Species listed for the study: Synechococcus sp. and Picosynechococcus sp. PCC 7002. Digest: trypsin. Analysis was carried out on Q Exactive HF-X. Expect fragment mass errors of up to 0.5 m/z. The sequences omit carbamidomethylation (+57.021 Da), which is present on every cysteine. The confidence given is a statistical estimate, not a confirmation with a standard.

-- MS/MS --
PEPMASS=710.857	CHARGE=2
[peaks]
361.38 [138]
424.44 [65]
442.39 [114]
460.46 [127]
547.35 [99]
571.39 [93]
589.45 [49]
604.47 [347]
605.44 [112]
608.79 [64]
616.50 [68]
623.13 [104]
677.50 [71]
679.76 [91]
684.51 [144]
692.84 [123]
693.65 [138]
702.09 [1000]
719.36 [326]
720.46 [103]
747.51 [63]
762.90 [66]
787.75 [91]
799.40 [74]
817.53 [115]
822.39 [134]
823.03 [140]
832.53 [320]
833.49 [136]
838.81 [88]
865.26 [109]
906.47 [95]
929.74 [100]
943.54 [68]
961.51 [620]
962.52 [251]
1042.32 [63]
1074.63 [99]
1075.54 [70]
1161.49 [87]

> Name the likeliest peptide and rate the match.
  TGTSIELDGSVWR	near certain, 99%

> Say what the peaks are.
361.38 = y2; 442.39 = b5-H2O or y3-H2O; 460.46 = y3 or b5; 547.35 = y4; 571.39 = b6-H2O; 589.45 = b6; 604.47 = y5; 605.44 = y5 isotope; 623.13 = y11-H2O^2+; 684.51 = b7-H2O; 702.09 = prec-H2O^2+; 719.36 = y6; 720.46 = y6 isotope; 799.40 = b8-H2O; 817.53 = b8; 832.53 = y7; 833.49 = y7 isotope; 961.51 = y8; 962.52 = y8 isotope; 1074.63 = y9; 1075.54 = y9 isotope; 1161.49 = y10

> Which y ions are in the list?
y2, y4, y5, y6, y7, y8, y9 and y10.

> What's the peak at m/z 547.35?
m/z 547.35 is assigned as y4, that is, the last 4 residues (SVWR), charge 1+.

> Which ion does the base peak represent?
The peak at m/z 702.09 belongs to prec-H2O^2+, i.e. the whole peptide after loss of water.

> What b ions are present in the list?
b6 and b8.